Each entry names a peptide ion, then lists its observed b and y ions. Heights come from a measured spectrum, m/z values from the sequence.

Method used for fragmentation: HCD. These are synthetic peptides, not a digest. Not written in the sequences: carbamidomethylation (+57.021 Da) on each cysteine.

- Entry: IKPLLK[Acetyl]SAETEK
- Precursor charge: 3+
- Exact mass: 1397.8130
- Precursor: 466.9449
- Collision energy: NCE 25
ProductMz & Abund & assignment \\
579.324 & 100 & y10(2+) \\
664.315 & 84 & y6 \\
643.372 & 57 & y11(2+) \\
577.283 & 23 & y5 \\
417.714 & 18 & y7(2+) \\
834.420 & 17 & y7 \\
242.186 & 15 & b2 \\
506.246 & 14 & y4 \\
368.260 & 10 & b6(2+) \\
474.256 & 9 & y8(2+) \\
947.504 & 9 & y8 \\
332.661 & 6 & y6(2+) \\
377.203 & 6 & y3 \\
452.323 & 6 & b4 \\
147.113 & 5 & y1 \\
565.407 & 5 & b5 \\
735.513 & 4 & b6 \\
276.155 & 3 & y2 \\
411.776 & 3 & b7(2+) \\
283.207 & 2 & b5(2+) \\
822.545 & 2 & b7 \\
339.239 & 1 & b3 \\
1060.589 & 1 & y9 \\

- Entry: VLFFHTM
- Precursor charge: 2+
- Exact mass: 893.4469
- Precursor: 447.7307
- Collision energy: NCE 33
ProductMz & Abund & assignment \\
388.165 & 100 & y3 \\
682.302 & 65 & y5 \\
213.160 & 48 & b2 \\
535.233 & 27 & y4 \\
795.386 & 26 & y6 \\
251.106 & 14 & y2 \\
150.058 & 5 & y1 \\
341.655 & 3 & y5(2+) \\

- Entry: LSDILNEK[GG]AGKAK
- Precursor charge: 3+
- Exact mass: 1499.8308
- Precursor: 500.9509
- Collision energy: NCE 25
ProductMz & Abund & assignment \\
694.381 & 100 & y12(2+) \\
650.865 & 63 & y11(2+) \\
536.809 & 15 & y9(2+) \\
201.123 & 13 & b2 \\
593.351 & 12 & y10(2+) \\
316.150 & 6 & b3 \\
480.267 & 5 & y8(2+) \\
959.527 & 4 & y8 \\
474.303 & 3 & y5 \\
642.351 & 3 & b11(2+) \\
147.113 & 2 & y1 \\
218.150 & 2 & y2 \\
403.266 & 2 & y4 \\
429.234 & 2 & b4 \\
716.441 & 2 & y6 \\
845.484 & 2 & y7 \\
1072.611 & 1 & y9 \\

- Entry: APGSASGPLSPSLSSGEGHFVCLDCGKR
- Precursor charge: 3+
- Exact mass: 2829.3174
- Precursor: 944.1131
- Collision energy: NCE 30
ProductMz & Abund & assignment \\
1003.465 & 100 & y18(2+) \\
520.266 & 90 & y4 \\
908.408 & 71 & y7 \\
313.151 & 60 & b4 \\
1154.545 & 51 & y9 \\
1007.476 & 49 & y8 \\
175.119 & 40 & y1 \\
1046.981 & 40 & y19(2+) \\
1152.049 & 36 & y21(2+) \\
1180.560 & 33 & y22(2+) \\
384.188 & 30 & b5 \\
1224.076 & 29 & y23(2+) \\
169.097 & 27 & b2 \\
825.410 & 22 & b10 \\
528.241 & 21 & b7 \\
635.293 & 21 & y5 \\
1348.625 & 21 & y11 \\
226.119 & 19 & b3 \\
674.816 & 16 & y11(2+) \\
748.377 & 16 & y6 \\
854.880 & 16 & y15(2+) \\
1259.594 & 16 & y24(2+) \\
911.422 & 14 & y16(2+) \\
912.432 & 14 & b20(2+) \\
646.305 & 13 & y10(2+) \\
811.364 & 13 & y14(2+) \\
1009.495 & 13 & b12 \\
471.220 & 11 & b6 \\
838.897 & 11 & b19(2+) \\
738.378 & 6 & b9 \\
767.848 & 6 & y13(2+) \\
954.938 & 6 & y17(2+) \\
1291.603 & 6 & y10 \\
1331.621 & 5 & y26(2+) \\
1621.721 & 5 & y14 \\
360.235 & 3 & y3 \\
504.242 & 3 & y8(2+) \\

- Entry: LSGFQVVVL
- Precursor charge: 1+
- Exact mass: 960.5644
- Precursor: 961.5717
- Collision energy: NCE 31
ProductMz & Abund & assignment \\
632.340 & 100 & b6 \\
533.272 & 50 & b5 \\
731.409 & 50 & b7 \\
405.213 & 25 & b4 \\
830.477 & 13 & b8 \\
201.123 & 10 & b2 \\
258.145 & 9 & b3 \\
231.170 & 5 & y2 \\

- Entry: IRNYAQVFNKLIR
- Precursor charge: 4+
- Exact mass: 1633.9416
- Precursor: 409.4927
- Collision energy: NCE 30
ProductMz & Abund & assignment \\
547.299 & 100 & b4 \\
384.235 & 83 & b3 \\
790.493 & 72 & y6 \\
401.287 & 62 & y3 \\
643.425 & 60 & y5 \\
395.750 & 57 & y6(2+) \\
175.119 & 49 & y1 \\
618.336 & 43 & b5 \\
445.285 & 40 & y7(2+) \\
529.382 & 38 & y4 \\
288.203 & 37 & y2 \\
509.314 & 25 & y8(2+) \\
322.216 & 21 & y5(2+) \\
270.192 & 16 & b2 \\
746.394 & 14 & b6 \\
544.832 & 12 & y9(2+) \\
274.153 & 11 & b4(2+) \\
889.562 & 10 & y7 \\
309.672 & 5 & b5(2+) \\
507.960 & 5 & y12(3+) \\
265.195 & 4 & y4(2+) \\
192.621 & 2 & b3(2+) \\
201.147 & 1 & y3(2+) \\
373.701 & 1 & b6(2+) \\

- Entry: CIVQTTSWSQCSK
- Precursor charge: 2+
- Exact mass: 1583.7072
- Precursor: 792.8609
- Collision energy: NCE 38
ProductMz & Abund & assignment \\
274.122 & 100 & b2 \\
609.266 & 52 & y5 \\
394.175 & 44 & y3 \\
373.190 & 22 & b3 \\
1084.473 & 22 & y9 \\
795.345 & 19 & y6 \\
882.377 & 18 & y7 \\
522.234 & 16 & y4 \\
983.425 & 16 & y8 \\
234.145 & 10 & y2 \\
1311.600 & 8 & y11 \\
147.113 & 7 & y1 \\
1212.531 & 6 & y10 \\
501.249 & 2 & b4 \\
602.297 & 2 & b5 \\

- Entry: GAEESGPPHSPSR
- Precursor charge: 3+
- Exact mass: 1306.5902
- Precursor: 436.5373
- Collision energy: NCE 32
ProductMz & Abund & assignment \\
389.204 & 100 & y7(2+) \\
680.347 & 86 & y6 \\
461.230 & 63 & y9(2+) \\
446.236 & 51 & y4 \\
129.066 & 46 & b2 \\
417.714 & 43 & y8(2+) \\
583.295 & 37 & y5 \\
359.204 & 36 & y3 \\
340.677 & 31 & y6(2+) \\
292.151 & 20 & y5(2+) \\
175.119 & 17 & y1 \\
525.752 & 17 & y10(2+) \\
777.400 & 13 & y7 \\
258.108 & 10 & b3 \\
590.273 & 10 & y11(2+) \\
921.454 & 9 & y9 \\
834.422 & 8 & y8 \\
262.151 & 3 & y2 \\